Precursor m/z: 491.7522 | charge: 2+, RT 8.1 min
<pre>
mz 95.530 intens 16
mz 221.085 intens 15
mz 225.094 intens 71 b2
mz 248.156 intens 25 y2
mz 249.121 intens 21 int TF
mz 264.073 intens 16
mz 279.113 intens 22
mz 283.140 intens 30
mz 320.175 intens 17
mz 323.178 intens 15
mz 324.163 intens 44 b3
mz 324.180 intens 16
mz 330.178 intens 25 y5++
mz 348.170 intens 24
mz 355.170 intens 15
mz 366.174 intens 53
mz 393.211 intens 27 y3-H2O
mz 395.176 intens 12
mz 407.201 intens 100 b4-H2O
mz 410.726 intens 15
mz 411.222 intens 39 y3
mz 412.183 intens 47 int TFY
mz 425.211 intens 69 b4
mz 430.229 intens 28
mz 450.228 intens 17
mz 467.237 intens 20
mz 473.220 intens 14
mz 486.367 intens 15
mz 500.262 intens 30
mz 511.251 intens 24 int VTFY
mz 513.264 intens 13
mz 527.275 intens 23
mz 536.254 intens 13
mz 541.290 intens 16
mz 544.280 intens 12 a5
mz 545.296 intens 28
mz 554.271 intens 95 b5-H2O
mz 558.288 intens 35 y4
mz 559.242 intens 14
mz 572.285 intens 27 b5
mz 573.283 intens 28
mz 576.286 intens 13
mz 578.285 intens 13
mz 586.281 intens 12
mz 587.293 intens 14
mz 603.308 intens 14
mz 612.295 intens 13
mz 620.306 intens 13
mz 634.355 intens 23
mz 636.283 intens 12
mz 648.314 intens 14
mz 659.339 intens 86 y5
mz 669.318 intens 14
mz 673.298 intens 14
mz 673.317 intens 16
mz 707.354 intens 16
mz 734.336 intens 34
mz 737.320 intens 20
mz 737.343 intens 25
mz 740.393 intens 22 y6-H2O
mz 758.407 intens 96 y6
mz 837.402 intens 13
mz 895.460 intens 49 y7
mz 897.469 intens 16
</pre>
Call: SHVTFYTK (0.99)
PTMs: none
Calculated mass: 981.4920 Da
Mass error: -2.2 ppm
Matched intensity: 52%
Backbone bonds with an ion: 6 of 7
Neutral mass: 981.490 Da
Stretches of unproven order: T7-K8

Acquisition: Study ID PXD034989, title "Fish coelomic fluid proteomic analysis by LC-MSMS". Cleavage enzyme: trypsin. Measured on timsTOF Pro.